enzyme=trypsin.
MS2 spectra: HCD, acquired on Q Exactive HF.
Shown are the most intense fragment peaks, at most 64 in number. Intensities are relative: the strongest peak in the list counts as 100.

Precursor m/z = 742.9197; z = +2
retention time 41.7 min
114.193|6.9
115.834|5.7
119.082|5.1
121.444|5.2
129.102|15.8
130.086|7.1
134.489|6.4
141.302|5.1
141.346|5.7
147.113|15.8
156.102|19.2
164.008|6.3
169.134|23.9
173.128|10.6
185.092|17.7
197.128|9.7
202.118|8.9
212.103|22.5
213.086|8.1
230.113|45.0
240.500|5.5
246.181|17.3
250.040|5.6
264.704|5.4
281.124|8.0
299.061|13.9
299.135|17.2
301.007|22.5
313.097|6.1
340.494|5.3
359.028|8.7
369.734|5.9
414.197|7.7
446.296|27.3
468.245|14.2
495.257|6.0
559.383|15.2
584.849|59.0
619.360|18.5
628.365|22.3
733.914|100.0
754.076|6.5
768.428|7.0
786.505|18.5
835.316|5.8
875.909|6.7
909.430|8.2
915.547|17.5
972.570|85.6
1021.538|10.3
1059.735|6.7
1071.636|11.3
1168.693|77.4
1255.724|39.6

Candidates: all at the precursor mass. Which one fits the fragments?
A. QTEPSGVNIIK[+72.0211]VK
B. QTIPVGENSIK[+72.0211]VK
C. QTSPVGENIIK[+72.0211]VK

Answer C: QTSPVGENIIK[+72.0211]VK. Number of matched b and y ions: 8 for A, 7 for B and 14 for C.

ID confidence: 90%
Ion assignments: y1 at 147.113, y2 at 246.181, y3 at 446.296, y4 at 559.383, y6 at 786.505, y7 at 915.547, y8 at 972.570, y9 at 1071.636, y10 at 1168.693, y10(2+) at 584.849, y11 at 1255.724, y11(2+) at 628.365, b2 at 230.113, b4 at 414.197, y1-H2O at 129.102, y1-NH3 at 130.086, y11-H2O(2+) at 619.360, b2-H2O at 212.103, b2-NH3 at 213.086, b3-H2O at 299.135, b5-H2O at 495.257, b9-NH3 at 909.430, b10-H2O at 1021.538, a2 at 202.118, prec-H2O(2+) at 733.914, int PV-CO at 169.134, int SP at 185.092, int PV at 197.128